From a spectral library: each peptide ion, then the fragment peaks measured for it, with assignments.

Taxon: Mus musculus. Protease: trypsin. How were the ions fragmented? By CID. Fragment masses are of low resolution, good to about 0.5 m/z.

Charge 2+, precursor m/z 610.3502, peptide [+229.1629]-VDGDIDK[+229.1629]
<peaks>
376.3 = 100 (y1)
844.3 = 92 (b6)
444.3 = 69 (b2)
616.3 = 63 (b4)
776.3 = 62 (y5)
604.4 = 59 (y3)
557.8 = 46
575.2 = 45
601.5 = 39 (precursor-H2O²⁺)
891.4 = 25 (y6)
1062.4 = 23
230.2 = 22
1064.5 = 20
598.6 = 19
589.2 = 18
329.2 = 13 (b1)
1061.4 = 12
569.7 = 12
1065.5 = 11
491.4 = 11 (y2)
1063.4 = 9
845.4 = 9 (b6 M+1)
862.3 = 8
777.3 = 8 (y5 M+1)
605.4 = 8 (y3 M+1)
301.3 = 7 (a1)
377.1 = 7 (y1 M+1)
644.2 = 7
990.4 = 7
519.2 = 6
729.2 = 6 (b5)
617.3 = 6 (b4 M+1)
445.3 = 5 (b2 M+1)
592.5 = 5
599.3 = 5
532.0 = 5
501.2 = 4 (b3)
583.7 = 4
595.7 = 4
547.0 = 4
</peaks>
Match confidence: 0.99